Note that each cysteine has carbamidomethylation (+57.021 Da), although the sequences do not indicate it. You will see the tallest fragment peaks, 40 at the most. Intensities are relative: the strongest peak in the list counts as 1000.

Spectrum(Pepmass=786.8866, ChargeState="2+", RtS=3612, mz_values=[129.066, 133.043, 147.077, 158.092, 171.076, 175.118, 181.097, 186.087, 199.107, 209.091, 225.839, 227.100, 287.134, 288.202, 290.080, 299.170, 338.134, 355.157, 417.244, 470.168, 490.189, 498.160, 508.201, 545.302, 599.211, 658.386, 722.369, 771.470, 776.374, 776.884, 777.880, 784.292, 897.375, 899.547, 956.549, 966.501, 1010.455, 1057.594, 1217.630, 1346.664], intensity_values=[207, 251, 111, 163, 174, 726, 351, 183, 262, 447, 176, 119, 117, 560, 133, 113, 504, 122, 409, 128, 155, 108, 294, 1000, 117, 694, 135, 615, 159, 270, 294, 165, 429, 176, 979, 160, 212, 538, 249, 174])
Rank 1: EPECTGQLIQELR - confident
Mods: only the fixed ones
Chemical formula: C65H109N19O24S
Calculated mass: 1571.7614 Da
Taxon: Homo sapiens
Measured neutral mass: 1571.759 Da
Peaks accounted for: imm(C(cam)) 133.043, y(1)-NH3 158.092, y(1) 175.118, int(GQ) 186.087, a(2) 199.107, b(2)-H2O 209.091, b(2) 227.100, int(TGQ) 287.134, y(2) 288.202, int(EC) 290.080, int(GQL) 299.170, b(3)-H2O 338.134, y(3) 417.244, b(4)-H2O 498.160, y(4) 545.302, b(5)-H2O 599.211, y(5) 658.386, y(12)²⁺ 722.369, y(6) 771.470, prec-H2O²⁺ 777.880, b(7)-H2O 784.292, b(8)-H2O 897.375, y(8) 956.549, b(9)-H2O 1010.455, y(9) 1057.594, y(10) 1217.630, y(11) 1346.664

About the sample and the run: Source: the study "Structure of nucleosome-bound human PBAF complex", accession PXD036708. The sample comes from Homo sapiens. Sample conditions: strain: Expi293F; material: purified recombinant PBAF complex bound to acetylated nucleosome; treatment: DSS cross-linking with ADP-BeF3. The digesting enzyme was trypsin. Acquisition details: instrument Q Exactive, fragmentation HCD.